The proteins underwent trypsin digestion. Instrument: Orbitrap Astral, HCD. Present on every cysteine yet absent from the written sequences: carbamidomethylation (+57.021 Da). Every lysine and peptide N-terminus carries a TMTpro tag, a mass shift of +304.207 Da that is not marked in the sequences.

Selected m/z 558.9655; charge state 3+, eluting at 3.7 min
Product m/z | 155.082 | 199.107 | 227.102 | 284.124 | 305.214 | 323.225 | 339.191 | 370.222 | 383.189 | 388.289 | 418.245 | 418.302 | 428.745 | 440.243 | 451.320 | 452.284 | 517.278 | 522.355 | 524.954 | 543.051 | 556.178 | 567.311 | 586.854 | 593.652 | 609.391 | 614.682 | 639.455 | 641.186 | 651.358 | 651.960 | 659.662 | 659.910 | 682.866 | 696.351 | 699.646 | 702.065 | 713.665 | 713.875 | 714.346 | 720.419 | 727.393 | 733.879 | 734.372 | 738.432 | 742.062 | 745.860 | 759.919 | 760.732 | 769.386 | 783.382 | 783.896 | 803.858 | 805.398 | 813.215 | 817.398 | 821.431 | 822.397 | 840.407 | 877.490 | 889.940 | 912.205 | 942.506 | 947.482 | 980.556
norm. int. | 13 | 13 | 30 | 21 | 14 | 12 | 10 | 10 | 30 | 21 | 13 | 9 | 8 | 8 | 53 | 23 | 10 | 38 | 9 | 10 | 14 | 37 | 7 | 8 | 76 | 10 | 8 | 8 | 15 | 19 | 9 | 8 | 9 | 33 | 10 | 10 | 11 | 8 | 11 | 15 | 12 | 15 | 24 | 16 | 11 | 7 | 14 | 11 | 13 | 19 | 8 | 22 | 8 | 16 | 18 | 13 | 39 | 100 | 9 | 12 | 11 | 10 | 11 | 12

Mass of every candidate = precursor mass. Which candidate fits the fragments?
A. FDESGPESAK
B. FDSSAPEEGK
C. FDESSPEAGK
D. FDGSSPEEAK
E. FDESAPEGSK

A, i.e. FDESGPESAK. The b and y ions that match come to 10 for A, 3 for B, 5 for C, 5 for D and 5 for E.

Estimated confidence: firm
Annotation:
451.32 → y1
522.36 → y2
609.39 → y3
738.43 → y4
418.25 → y5²⁺
452.28 → b1
567.31 → b2
696.35 → b3
783.38 → b4
840.41 → b5
720.42 → y4-H2O
822.40 → b5-H2O
155.08 → internal GP
199.11 → internal PE-CO
227.10 → internal PE
284.12 → internal GPE
305.21 → cleaved tag